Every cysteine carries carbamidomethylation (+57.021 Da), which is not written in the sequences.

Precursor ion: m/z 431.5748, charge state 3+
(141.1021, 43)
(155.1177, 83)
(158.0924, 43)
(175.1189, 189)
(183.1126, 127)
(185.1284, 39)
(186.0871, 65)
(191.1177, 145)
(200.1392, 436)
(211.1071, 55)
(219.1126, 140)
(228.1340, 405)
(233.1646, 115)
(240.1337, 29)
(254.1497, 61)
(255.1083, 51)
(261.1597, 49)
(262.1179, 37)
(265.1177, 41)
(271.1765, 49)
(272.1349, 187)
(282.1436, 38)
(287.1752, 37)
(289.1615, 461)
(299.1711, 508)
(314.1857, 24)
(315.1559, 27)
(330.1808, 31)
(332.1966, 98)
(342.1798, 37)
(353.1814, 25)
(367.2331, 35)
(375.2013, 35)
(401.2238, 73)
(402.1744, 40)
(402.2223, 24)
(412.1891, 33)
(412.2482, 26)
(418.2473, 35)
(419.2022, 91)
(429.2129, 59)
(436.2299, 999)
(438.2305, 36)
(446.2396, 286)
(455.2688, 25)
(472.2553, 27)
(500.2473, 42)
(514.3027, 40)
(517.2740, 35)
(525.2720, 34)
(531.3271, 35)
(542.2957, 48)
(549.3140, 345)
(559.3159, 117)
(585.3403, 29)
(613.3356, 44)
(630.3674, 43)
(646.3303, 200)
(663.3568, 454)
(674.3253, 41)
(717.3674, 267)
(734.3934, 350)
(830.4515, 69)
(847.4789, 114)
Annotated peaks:
y1: 175.1189
y2: 289.1615
y3: 436.2299
y4: 549.3140
y5: 663.3568
y6: 734.3934
y7: 847.4789
b2: 228.1340
b3: 299.1711
b4: 446.2396
y1-NH3: 158.0924
y2-NH3: 272.1349
y3-NH3: 419.2022
y5-NH3: 646.3303
y6-NH3: 717.3674
y7-NH3: 830.4515
b2-NH3: 211.1071
b3-NH3: 282.1436
b4-NH3: 429.2129
b5-NH3: 542.2957
b6-NH3: 613.3356
a2: 200.1392
a3: 271.1765
a4: 418.2473
int(LA): 185.1284
int(AN): 186.0871
int(AF-CO): 191.1177
int(AF): 219.1126
int(FI-CO): 233.1646
int(FI): 261.1597
int(FN): 262.1179
int(LAF): 332.1966
int(NLF): 375.2013
Proposed sequence: NLAFIANLFNR
Confidence: 0.99
Mods: none | Precursor error: -0.9 ppm | Cleavages seen: 9 of 10 | Residues the ladder does not order: N1-L2

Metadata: The specimen is from Homo sapiens. Sample details: strain: NB4; material: cells; medium: RPMI-1640; method: label-free nanoLC-MS/MS, Q Exactive, Top10 HCD. The technique used to fragment the peptides was HCD.